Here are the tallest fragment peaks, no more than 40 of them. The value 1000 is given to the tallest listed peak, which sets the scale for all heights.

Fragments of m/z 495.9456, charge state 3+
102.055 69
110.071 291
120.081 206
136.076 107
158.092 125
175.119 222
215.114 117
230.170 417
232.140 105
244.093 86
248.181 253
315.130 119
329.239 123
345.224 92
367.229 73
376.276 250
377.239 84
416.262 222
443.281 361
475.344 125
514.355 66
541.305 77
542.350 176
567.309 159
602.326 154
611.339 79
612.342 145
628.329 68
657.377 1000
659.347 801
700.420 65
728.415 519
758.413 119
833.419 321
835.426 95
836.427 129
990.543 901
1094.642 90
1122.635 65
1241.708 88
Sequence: (+229.16)-VNVDAVGGEALGR
Confidence: very high
Theoretical neutral mass: 1484.8150 Da
Precursor error: -0.0 ppm
Backbone bonds with an ion: 11 of 12
Residues the ladder does not order: G8-E9
Fragment ions: 102.055 (imm(E)), 158.092 (y1-17), 175.119 (y1), 215.114 (y2-17), 230.170 (whole tag), 232.140 (y2), 244.093 (internal-GGE), 315.130 (internal-GGEA), 329.239 (b1), 345.224 (y3), 416.262 (y4), 443.281 (b2), 514.355 (a3), 542.350 (b3), 602.326 (y6), 657.377 (b4), 659.347 (y7), 700.420 (a5), 728.415 (b5), 758.413 (y8)

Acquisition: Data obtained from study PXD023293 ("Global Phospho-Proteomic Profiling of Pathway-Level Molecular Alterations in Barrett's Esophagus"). The origin of the sample is Homo sapiens. Sample conditions: material: esophageal biopsy; multiplexed: Barrett's esophagus, paired adjacent normal and non-Barrett's control biopsies. Proteins were proteolysed with trypsin. MS/MS acquired on Q Exactive HF-X. Fragment m/z values are singly charged equivalents where a charge could be assigned, and as recorded otherwise.